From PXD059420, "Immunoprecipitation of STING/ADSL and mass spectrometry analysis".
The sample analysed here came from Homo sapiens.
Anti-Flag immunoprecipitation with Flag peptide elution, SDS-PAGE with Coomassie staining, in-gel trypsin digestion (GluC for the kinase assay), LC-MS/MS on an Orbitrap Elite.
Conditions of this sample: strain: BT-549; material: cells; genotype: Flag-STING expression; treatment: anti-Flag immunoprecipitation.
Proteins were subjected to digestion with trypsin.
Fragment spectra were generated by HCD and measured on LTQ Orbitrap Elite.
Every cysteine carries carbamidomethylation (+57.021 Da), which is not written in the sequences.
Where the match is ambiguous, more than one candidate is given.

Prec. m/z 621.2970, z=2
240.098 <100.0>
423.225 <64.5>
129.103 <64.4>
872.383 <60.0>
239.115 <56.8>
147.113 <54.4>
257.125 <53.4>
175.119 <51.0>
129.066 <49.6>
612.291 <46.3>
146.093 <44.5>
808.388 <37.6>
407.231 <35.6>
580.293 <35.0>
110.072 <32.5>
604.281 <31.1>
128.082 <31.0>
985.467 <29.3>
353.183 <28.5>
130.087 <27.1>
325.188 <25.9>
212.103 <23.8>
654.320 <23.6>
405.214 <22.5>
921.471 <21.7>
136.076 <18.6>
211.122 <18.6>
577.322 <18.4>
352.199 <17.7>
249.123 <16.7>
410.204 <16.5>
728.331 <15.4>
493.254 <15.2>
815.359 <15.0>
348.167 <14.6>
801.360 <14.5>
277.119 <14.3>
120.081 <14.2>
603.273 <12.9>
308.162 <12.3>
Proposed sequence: QQIGSSAM(ox)P(ox)YK
Reliability: fair, 70%
Alternatives: anything else - speculative, 30%
Neutral mass: 1240.579 Da
Assignments: 240.098: b2-NH3, 423.225: y3, 129.103: y1-H2O, 872.383: y8, 239.115: b2-H2O, 147.113: y1, 257.125: b2, 612.291: p-H2O(2+), 808.388: y8-CH4SO, 985.467: y9, 353.183: b3-NH3, 130.087: y1-NH3, 654.320: b7-H2O, 405.214: y3-H2O, 921.471: y9-CH4SO, 136.076: Y immonium, 352.199: b3-H2O, 249.123: int(P(ox)Y-CO), 410.204: b4-NH3, 728.331: y6, 815.359: y7, 801.360: b8-H2O, 277.119: int(P(ox)Y)